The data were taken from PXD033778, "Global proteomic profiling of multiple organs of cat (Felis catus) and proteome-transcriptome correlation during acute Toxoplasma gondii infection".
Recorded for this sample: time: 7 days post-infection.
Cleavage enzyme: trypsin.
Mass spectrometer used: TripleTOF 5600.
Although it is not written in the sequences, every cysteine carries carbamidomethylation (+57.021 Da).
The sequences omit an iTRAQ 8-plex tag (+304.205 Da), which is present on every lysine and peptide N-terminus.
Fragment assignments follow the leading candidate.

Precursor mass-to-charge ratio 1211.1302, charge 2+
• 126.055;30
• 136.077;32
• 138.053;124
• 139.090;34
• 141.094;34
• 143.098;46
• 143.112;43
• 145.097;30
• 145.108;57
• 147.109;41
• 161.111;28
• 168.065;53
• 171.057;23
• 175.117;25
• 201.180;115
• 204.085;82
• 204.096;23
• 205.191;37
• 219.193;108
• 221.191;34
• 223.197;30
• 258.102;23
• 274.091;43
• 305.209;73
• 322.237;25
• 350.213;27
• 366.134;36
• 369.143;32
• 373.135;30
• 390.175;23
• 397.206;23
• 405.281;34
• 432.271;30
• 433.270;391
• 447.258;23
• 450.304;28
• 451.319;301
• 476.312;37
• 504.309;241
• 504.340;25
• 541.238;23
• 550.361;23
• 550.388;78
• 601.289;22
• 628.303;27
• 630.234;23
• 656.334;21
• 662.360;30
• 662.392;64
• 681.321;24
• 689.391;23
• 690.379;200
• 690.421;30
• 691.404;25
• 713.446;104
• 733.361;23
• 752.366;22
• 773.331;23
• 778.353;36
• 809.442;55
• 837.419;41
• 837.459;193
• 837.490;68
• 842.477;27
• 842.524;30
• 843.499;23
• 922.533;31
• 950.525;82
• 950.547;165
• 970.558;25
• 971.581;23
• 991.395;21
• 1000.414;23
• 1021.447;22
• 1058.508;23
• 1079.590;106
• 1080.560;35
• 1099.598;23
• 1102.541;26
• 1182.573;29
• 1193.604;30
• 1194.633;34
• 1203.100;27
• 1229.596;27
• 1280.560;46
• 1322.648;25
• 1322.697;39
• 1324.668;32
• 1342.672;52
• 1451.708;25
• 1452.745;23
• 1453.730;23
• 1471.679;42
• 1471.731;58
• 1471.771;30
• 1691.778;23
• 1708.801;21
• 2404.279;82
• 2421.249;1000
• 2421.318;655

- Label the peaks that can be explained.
    451.319 y1 +K
  550.388 y2 +V
  713.446 y3 +Y
  842.477 y4 +E
  970.558 y5 +Q
  1099.598 y6 +E
  1342.672 y8 +NE
  1471.731 y9 +E
  433.270 b1 +Q
  504.309 b2 +A
  690.379 b3 +W
  837.459 b4 +F
  950.547 b5 +I
  1079.590 b6 +E
  1193.604 b7 +N
  1322.648 b8 +E
  1451.708 b9 +E
  1708.801 b11 +QE
  1324.668 y8-H2O
  1453.730 y9-H2O
  1691.778 b11-NH3
  405.281 a1
  476.312 a2
  662.392 a3
  2421.249 precursor
  373.135 internal ENE
  136.077 Imm-Y

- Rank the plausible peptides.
  QAWFIENEEQEYVK
Conf.: almost certain
Alternative assignments: n/a

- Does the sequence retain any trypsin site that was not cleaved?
  No.

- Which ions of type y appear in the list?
  y1, y2, y3, y4, y5, y6, y8 and y9.